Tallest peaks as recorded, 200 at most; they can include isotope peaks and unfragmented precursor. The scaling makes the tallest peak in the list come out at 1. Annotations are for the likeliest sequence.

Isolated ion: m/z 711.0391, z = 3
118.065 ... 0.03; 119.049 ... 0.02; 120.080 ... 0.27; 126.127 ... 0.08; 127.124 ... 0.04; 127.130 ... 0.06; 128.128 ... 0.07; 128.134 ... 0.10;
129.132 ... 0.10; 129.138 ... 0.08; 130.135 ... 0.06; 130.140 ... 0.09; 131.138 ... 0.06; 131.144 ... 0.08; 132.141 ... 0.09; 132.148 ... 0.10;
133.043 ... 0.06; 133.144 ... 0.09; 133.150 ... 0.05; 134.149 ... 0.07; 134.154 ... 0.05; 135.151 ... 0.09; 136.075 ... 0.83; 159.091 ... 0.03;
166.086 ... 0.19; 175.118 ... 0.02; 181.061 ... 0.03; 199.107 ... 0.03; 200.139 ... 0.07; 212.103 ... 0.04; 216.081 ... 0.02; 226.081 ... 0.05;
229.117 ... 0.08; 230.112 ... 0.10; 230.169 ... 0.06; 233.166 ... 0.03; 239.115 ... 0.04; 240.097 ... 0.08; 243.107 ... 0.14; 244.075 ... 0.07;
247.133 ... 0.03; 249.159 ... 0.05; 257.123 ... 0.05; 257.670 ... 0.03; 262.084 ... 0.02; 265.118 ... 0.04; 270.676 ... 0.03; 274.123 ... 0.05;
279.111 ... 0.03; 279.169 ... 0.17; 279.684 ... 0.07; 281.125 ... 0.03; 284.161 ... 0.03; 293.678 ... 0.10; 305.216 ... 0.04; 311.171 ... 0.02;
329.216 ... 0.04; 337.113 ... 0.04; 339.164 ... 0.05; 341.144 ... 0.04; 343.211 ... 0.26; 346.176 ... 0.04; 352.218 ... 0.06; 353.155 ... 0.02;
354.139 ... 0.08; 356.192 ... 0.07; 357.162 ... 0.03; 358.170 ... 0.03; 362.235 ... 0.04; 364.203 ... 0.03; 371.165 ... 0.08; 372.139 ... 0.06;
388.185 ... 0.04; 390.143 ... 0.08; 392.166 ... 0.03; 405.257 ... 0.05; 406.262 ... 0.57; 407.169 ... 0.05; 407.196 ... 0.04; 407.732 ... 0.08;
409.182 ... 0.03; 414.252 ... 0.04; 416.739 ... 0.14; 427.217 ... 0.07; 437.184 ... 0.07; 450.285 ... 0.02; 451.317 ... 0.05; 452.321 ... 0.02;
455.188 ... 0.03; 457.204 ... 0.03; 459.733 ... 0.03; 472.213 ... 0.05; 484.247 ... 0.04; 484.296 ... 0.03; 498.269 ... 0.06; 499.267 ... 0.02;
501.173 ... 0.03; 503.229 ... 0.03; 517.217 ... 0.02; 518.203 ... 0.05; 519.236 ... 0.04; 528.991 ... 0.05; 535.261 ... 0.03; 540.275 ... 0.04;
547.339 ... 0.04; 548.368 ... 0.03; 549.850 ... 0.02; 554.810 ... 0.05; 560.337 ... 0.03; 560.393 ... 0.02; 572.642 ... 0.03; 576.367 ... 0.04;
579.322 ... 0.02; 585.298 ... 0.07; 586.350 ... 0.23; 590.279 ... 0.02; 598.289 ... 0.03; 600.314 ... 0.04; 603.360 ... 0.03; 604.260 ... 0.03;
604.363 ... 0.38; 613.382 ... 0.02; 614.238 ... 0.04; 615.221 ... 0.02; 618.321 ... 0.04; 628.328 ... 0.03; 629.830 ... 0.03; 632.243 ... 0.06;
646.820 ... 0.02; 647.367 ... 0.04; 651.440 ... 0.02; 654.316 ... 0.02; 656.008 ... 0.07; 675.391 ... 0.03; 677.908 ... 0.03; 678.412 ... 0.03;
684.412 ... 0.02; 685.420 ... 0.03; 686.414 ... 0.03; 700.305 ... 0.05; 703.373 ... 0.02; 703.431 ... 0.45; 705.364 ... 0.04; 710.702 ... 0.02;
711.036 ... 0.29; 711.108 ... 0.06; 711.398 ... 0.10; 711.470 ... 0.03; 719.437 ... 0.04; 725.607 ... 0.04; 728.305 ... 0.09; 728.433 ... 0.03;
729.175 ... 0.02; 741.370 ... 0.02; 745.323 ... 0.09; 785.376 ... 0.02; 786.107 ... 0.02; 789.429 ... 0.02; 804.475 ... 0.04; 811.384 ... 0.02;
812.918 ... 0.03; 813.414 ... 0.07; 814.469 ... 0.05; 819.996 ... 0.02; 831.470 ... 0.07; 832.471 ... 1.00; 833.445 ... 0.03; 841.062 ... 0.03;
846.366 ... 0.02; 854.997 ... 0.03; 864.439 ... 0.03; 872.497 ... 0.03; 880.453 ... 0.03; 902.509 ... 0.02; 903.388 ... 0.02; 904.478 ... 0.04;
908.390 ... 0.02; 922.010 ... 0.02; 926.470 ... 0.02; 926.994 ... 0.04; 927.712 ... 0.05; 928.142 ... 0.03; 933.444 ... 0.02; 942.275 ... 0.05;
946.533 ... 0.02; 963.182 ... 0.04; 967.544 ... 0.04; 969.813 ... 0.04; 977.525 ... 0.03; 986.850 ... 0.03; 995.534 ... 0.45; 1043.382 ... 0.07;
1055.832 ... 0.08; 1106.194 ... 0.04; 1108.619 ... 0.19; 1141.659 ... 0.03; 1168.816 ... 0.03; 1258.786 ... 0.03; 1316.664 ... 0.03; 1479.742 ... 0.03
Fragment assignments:
immonium F: 120.080
tag reporter: 126.127
tag reporter: 127.124
tag reporter: 127.130
tag reporter: 128.128
tag reporter: 128.134
tag reporter: 129.132
tag reporter: 129.138
tag reporter: 130.135
tag reporter: 130.140
tag reporter: 131.138
tag reporter: 131.144
tag reporter: 132.141
tag reporter: 132.148
immonium C(cam): 133.043
tag reporter: 133.144
tag reporter: 133.150
tag reporter: 134.149
tag reporter: 134.154
tag reporter: 135.151
immonium Y: 136.075
y1+: 166.086
internal PT: 199.107
internal TQ-H2O: 212.103
internal VE: 229.117
internal TQ: 230.112
internal QN: 243.107
internal C(cam)T-H2O: 244.075
internal QQ: 257.123
internal C(cam)T: 262.084
internal IC(cam): 274.123
y2+: 279.169
cleaved tag: 305.216
internal QNI: 356.192
internal TQQ: 358.170
internal QQN: 371.165
internal C(cam)TQ: 390.143
b1+: 406.262
internal PTVE: 427.217
internal YIC(cam): 437.184
internal TQQN: 472.213
internal QQNI: 484.247
internal IC(cam)TQ: 503.229
internal C(cam)TQQ: 518.203
a3+: 576.367
b3-H2O+: 586.350
internal PTVEY: 590.279
b3+: 604.363
b4-H2O+: 685.420
b4+: 703.431
precursor-NH3+++: 705.364
precursor+++: 711.036
a5+: 804.475
b5+: 832.471
a6+: 967.544
b6-H2O+: 977.525
b6+: 995.534
b7+: 1108.619
b10-H2O+: 1479.742
Best match: (tmtpro)-TPTVEYIC(cam)TQQNILF
P(correct): 99%
Mods: a TMTpro tag on the N-terminus and carbamidomethylation on C8
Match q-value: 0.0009
Source protein: Calcium-binding protein 39 (CAB39, Q9Y376)
Taxon: Homo sapiens
Measured neutral mass: 2130.095 Da
Cleavage: one end was not made by the enzyme
Stretches of unproven order: P2-T3, C8-I13

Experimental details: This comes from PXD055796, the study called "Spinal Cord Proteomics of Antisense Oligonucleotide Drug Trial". In terms of species, the sample is from Homo sapiens. Sample details: run type: fraction series; material: spinal cord tissue; extract: high-pH reversed-phase peptide fraction; fraction: 87. Proteolysis: trypsin. Acquisition: HCD on Orbitrap Astral.